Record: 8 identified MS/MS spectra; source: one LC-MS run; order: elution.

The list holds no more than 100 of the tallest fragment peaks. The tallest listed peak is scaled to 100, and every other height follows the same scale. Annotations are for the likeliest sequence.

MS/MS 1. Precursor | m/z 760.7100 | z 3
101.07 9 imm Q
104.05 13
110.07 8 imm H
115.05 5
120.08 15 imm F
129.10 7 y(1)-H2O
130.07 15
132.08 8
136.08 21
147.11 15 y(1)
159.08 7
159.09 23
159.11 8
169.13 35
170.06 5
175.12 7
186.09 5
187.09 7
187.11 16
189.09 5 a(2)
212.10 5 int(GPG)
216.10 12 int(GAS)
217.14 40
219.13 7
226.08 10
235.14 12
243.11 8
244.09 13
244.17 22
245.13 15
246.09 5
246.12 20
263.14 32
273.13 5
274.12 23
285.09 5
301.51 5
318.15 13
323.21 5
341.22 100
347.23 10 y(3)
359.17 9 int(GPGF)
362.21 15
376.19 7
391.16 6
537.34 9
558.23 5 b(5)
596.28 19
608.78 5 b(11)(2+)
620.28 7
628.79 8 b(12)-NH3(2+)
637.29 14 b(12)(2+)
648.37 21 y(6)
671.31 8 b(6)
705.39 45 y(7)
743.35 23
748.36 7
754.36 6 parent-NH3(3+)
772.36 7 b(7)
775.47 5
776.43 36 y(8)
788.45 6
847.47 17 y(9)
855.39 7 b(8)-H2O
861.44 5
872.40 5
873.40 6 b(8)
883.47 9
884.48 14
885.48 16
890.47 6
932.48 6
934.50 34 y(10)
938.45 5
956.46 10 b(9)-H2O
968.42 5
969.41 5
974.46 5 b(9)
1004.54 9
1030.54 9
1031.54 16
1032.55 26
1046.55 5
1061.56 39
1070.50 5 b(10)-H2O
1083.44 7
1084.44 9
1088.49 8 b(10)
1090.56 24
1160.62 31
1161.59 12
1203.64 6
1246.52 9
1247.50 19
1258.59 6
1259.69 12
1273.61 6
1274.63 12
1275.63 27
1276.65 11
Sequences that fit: {"DTGFHLTTTNQGASAAGPGFSLK via the M+2 peak": 0.99}
Modifications: none
Species: Gallus gallus
Measured neutral mass: 2279.108 Da (M+2 peak)

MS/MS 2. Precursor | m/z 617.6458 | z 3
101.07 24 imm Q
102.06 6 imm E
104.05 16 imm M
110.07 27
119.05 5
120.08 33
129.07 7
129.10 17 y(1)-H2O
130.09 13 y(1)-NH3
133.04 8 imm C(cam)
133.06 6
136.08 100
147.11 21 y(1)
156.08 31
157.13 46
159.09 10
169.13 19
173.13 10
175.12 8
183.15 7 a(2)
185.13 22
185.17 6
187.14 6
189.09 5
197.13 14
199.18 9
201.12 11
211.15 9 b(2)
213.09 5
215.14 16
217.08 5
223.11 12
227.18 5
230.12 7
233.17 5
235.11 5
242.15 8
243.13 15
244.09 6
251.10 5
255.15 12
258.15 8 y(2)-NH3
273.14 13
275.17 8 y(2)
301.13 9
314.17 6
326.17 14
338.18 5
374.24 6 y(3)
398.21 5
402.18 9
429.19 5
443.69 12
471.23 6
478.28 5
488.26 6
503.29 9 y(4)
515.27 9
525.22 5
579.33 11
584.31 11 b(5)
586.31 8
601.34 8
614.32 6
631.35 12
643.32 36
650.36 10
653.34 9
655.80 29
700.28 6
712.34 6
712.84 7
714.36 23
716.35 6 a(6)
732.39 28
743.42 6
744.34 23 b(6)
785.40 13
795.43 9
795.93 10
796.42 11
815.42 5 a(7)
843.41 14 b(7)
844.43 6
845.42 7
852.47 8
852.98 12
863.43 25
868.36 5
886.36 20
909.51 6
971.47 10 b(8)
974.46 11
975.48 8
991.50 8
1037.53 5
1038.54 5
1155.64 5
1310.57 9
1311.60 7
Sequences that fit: {"LPLMEC[Carbamidomethyl]VQM[Oxidation]TKEVQK via the M+1 peak": 0.90}
Modifications: carbamidomethylation on C6 and oxidation on M9
Measured neutral mass: 1849.916 Da (M+1 peak)

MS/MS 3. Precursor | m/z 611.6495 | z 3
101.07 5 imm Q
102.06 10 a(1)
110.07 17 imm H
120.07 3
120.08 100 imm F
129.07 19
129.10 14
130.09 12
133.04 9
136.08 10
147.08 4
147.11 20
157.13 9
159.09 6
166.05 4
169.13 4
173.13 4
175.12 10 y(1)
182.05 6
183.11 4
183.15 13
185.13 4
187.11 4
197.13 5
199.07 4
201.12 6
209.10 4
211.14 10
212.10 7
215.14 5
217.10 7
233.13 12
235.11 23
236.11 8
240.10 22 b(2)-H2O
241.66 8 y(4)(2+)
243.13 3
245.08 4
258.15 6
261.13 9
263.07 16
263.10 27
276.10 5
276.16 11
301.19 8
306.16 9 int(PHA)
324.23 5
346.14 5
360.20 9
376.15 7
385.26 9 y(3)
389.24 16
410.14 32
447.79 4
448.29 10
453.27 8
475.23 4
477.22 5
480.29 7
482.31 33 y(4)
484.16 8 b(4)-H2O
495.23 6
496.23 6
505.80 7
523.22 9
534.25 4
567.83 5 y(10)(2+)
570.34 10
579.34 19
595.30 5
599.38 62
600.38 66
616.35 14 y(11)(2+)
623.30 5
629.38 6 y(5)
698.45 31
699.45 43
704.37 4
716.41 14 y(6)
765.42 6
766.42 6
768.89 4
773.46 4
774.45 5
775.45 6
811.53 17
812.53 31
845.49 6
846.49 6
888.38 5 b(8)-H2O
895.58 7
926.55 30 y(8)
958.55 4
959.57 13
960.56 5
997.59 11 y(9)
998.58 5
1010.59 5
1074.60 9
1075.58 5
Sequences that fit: {"EQEDVPHAPLSFPPLR via the M+1 peak": 0.99}
Modifications: none
Species: Gallus gallus
Measured neutral mass: 1831.927 Da (M+1 peak)

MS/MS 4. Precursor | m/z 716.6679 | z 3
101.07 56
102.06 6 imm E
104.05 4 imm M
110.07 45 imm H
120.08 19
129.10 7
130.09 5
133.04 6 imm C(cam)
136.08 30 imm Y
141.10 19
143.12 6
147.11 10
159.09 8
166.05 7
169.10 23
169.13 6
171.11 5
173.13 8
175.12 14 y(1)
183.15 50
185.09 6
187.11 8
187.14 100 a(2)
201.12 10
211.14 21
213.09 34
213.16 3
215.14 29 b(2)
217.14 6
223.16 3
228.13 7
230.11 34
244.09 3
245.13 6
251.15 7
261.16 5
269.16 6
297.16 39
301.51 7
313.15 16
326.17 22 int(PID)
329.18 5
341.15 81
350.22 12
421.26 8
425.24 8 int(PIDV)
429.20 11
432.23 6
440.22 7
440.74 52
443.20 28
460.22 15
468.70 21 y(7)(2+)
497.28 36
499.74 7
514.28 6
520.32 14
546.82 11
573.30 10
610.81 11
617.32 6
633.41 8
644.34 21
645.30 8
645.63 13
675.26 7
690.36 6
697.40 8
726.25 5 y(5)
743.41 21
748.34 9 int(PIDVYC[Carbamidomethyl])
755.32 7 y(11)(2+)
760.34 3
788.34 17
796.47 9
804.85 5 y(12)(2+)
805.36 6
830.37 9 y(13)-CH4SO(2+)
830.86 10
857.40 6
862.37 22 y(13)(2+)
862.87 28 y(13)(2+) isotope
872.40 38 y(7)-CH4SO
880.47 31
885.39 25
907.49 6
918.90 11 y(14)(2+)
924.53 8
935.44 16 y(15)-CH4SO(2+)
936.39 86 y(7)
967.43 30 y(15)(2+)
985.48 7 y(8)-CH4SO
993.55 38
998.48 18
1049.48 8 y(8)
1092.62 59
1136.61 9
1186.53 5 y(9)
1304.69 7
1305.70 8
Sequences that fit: {"TLPIDVYC[Carbamidomethyl]HIPIM[Oxidation]C[Carbamidomethyl]EDR": 0.95}
Modifications: carbamidomethylation on C8, oxidation on M13 and carbamidomethylation on C14
Measured neutral mass: 2146.982 Da
Peptide ends: one end was not made by the enzyme

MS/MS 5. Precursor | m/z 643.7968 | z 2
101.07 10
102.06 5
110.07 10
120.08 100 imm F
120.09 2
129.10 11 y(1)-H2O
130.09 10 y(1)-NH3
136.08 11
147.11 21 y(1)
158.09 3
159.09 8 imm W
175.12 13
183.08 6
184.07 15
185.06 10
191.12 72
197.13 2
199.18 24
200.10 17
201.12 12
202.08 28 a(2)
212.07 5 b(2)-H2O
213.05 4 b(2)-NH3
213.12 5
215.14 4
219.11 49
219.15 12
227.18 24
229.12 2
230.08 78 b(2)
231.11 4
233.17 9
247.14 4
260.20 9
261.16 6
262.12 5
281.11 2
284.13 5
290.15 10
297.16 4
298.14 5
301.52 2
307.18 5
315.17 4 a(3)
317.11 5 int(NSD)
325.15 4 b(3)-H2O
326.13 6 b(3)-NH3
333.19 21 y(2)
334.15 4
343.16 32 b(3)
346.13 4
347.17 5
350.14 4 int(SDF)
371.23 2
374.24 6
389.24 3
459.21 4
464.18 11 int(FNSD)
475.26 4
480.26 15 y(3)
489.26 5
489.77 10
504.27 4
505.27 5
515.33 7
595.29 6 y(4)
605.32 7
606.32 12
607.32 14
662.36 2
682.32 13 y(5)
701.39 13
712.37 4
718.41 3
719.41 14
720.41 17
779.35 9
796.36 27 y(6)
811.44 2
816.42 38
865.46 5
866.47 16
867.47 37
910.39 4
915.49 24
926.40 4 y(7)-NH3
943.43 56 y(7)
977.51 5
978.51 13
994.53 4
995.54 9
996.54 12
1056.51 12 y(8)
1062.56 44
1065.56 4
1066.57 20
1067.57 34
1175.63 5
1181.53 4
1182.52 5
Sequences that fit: {"NDIFNSDFWK via the M+1 peak": 0.99}
Modifications: none
Measured neutral mass: 1285.579 Da (M+1 peak)

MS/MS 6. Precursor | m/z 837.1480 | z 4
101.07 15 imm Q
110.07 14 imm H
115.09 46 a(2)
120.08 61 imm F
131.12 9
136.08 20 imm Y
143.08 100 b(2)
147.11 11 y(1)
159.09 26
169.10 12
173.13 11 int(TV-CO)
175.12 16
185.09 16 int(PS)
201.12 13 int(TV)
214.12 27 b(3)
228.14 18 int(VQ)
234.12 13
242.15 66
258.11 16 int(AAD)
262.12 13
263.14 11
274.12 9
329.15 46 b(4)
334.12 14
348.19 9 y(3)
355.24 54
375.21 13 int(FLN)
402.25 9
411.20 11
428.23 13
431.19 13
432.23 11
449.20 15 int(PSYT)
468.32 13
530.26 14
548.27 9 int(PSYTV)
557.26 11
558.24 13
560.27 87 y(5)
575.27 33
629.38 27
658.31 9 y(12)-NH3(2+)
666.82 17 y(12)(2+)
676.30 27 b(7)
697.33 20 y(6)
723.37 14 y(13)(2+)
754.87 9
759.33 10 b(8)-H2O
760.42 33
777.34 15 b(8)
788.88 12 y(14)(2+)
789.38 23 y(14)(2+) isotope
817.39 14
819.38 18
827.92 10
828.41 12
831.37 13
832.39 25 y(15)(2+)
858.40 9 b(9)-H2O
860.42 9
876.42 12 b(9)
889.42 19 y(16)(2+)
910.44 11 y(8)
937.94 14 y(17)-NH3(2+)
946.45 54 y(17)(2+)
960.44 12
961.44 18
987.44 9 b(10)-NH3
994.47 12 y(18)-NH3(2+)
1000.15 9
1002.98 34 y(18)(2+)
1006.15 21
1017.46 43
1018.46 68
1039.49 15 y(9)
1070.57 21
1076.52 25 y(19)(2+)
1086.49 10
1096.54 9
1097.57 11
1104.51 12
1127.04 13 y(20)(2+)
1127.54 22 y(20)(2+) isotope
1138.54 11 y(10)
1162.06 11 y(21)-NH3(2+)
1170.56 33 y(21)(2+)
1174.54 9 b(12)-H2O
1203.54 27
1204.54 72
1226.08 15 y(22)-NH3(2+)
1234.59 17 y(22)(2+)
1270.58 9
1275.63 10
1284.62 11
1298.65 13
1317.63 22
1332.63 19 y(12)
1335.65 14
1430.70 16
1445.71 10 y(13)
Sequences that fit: {"AAADPSYTVQSTFLNNSMLGHVENVHPDNSK via the M+2 peak": 0.99}
Modifications: none
Species: Gallus gallus
Measured neutral mass: 3344.563 Da (M+2 peak)

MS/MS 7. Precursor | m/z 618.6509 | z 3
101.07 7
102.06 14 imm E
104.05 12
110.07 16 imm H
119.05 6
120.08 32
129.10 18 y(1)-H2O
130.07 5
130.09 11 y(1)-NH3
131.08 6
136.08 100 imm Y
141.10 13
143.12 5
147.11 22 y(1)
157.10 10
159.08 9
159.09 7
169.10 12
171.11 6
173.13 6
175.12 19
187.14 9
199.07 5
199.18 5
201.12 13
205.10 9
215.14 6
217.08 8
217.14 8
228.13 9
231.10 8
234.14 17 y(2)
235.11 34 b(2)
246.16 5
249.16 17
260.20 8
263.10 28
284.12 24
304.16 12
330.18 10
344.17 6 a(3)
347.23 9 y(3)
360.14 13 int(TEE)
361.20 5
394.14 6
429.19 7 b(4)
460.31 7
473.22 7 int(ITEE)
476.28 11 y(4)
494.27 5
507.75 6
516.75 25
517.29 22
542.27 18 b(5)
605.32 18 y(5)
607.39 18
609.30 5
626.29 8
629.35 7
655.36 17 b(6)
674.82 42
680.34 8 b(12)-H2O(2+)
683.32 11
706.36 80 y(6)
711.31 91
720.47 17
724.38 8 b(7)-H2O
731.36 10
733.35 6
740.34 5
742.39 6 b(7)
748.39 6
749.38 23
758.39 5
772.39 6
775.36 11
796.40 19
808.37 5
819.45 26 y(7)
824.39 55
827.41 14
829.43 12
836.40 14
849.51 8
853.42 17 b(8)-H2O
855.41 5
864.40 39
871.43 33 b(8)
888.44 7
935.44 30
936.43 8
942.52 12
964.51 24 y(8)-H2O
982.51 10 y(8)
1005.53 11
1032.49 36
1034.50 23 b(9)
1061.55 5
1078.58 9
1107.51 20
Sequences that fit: {"YAHGLISEYITEELSK via the M+1 peak": 0.99}
Modifications: none
Measured neutral mass: 1852.931 Da (M+1 peak)

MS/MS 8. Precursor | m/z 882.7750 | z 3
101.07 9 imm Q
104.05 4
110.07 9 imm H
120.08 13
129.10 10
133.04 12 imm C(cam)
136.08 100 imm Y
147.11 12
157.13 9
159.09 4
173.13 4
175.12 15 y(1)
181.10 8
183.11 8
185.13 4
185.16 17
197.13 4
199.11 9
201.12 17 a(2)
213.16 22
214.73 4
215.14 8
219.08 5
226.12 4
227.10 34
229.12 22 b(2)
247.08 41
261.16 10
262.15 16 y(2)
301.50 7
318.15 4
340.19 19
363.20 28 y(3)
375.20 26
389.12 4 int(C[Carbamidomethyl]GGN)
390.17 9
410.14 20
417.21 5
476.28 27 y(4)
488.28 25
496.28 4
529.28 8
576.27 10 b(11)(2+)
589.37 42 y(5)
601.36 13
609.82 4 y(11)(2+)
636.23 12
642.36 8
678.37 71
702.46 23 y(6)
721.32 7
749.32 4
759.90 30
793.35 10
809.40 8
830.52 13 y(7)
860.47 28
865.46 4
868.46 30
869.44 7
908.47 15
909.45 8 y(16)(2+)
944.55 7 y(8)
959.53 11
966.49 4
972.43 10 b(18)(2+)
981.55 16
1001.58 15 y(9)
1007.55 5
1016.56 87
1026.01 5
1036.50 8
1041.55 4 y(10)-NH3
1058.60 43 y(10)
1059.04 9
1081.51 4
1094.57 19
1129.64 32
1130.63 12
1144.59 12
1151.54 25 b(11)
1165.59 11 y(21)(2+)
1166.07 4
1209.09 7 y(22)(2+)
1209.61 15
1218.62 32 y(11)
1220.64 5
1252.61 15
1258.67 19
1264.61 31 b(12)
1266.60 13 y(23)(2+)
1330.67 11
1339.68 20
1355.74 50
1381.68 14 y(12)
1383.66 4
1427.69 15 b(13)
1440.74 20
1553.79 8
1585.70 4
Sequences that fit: {"LDSDVNALHDALYC[Carbamidomethyl]GGNQILLTSR via the M+1 peak": 0.99}
Modifications: carbamidomethylation on C14
Species: Gallus gallus
Measured neutral mass: 2645.303 Da (M+1 peak)

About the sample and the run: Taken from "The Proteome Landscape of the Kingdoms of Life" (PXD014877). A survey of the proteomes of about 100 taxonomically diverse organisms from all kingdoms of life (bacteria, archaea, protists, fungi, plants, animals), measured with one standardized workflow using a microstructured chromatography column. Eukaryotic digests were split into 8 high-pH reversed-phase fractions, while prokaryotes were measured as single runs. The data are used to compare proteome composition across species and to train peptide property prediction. Experimental condition: organism: Gallus gallus; fraction: high-pH fraction 7. The digesting enzyme was trypsin. These are HCD spectra acquired on Q Exactive.